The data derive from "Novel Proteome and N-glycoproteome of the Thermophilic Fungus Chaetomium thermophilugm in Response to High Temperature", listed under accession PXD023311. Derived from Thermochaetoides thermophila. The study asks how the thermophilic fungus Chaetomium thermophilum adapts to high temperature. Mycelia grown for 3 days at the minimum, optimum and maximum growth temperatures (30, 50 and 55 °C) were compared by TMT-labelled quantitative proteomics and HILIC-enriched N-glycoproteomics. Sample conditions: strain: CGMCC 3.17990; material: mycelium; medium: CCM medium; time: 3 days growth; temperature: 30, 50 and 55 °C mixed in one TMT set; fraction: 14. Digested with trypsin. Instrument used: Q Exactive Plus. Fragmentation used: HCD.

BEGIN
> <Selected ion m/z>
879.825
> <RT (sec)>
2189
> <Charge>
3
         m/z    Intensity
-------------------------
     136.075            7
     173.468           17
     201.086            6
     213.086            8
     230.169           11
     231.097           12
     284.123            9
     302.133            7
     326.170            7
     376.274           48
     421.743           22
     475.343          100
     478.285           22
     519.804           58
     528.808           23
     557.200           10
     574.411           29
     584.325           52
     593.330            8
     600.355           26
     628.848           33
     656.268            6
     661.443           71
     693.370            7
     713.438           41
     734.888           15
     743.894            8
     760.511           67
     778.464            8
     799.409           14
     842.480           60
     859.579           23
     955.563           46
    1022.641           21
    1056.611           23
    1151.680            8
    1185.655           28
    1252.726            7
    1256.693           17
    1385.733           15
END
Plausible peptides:
1. [TMT6plex]-SSPVIELTEAETEYVVSVVK[TMT6plex]: very high, 99%
Mods: a TMT 6/10/11-plex tag on the N-terminus and a TMT 6/10/11-plex tag on K20
Chemical formula: C113[13C]8H199N23[15N]2O39
Calculated mass: 2636.4566 Da
Intensity explained: 69%
Explained peaks: 376.274 -> y1, 475.343 -> y2, 574.411 -> y3, 661.443 -> y4, 760.511 -> y5, 859.579 -> y6, 1022.641 -> y7, 1151.680 -> y8, 1252.726 -> y9, 600.355 -> b4, 713.438 -> b5, 842.480 -> b6, 955.563 -> b7, 1056.611 -> b8, 1185.655 -> b9, 1256.693 -> b10, 1385.733 -> b11, 201.086 -> EA internal, 213.086 -> TE-H2O internal, 231.097 -> TE internal, 284.123 -> TEA-H2O internal, 302.133 -> TEA internal, 136.075 -> imm. Y, 230.169 -> whole tag